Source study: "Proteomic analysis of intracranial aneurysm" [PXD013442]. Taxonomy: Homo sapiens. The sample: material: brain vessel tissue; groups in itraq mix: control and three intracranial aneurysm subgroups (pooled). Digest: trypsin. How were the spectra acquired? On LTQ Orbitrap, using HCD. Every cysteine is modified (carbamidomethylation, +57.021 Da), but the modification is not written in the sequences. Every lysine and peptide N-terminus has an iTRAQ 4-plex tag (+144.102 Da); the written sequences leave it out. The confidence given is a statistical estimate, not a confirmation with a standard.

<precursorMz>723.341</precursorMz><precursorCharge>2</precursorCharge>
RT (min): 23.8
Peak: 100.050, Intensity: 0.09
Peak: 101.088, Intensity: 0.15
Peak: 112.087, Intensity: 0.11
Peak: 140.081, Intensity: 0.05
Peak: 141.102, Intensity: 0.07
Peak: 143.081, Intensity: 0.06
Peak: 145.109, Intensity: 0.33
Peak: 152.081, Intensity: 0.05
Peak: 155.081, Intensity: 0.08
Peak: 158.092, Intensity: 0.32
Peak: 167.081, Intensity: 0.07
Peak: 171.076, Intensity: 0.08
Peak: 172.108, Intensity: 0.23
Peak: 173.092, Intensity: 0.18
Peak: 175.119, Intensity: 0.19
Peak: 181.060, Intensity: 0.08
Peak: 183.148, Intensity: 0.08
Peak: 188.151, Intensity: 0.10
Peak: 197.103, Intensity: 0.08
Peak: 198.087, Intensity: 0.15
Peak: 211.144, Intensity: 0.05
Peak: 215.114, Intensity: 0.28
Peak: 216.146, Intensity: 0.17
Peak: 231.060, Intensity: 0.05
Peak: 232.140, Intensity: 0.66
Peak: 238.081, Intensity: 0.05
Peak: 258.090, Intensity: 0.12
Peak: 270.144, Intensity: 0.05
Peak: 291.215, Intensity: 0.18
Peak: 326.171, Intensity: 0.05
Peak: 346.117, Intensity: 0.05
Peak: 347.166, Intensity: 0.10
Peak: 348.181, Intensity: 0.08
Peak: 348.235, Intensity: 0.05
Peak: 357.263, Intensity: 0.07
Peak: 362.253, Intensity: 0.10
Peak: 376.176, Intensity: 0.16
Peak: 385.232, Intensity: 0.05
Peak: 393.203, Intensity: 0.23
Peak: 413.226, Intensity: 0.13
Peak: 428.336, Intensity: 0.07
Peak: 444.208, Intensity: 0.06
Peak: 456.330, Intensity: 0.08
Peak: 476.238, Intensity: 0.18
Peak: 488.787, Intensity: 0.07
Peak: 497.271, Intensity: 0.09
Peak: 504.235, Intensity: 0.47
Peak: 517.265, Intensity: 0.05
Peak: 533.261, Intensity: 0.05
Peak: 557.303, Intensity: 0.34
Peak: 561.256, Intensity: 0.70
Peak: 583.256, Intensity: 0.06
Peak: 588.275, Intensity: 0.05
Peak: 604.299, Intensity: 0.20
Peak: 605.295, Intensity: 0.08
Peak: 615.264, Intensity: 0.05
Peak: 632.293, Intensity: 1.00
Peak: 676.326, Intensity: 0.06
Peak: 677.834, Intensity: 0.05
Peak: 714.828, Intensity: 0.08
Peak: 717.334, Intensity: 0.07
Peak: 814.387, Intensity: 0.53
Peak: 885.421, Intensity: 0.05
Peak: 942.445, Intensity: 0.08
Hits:
  ACQGAPCPIDGR [99%]
Calculated mass: 1444.6673 Da; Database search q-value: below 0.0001; Protein's organism: Homo sapiens; Measured neutral mass: 1444.667 Da
Identified fragments: 112.087 Imm-R-NH3, 145.109 tag ion, 158.092 y1-NH3, 175.119 y1, 183.148 internal PI-CO, 188.151 a1, 211.144 internal PI, 215.114 y2-NH3, 216.146 b1, 232.140 y2, 258.090 internal PC, 326.171 internal PID, 346.117 internal CQG, 347.166 y3, 348.181 a2, 376.176 b2, 476.238 a3, 504.235 b3, 533.261 a4, 557.303 y5, 561.256 b4, 583.256 internal PCPID, 604.299 a5, 615.264 b5-NH3, 632.293 b5, 714.828 p-NH3^2, 717.334 y6, 814.387 y7, 885.421 y8, 942.445 y9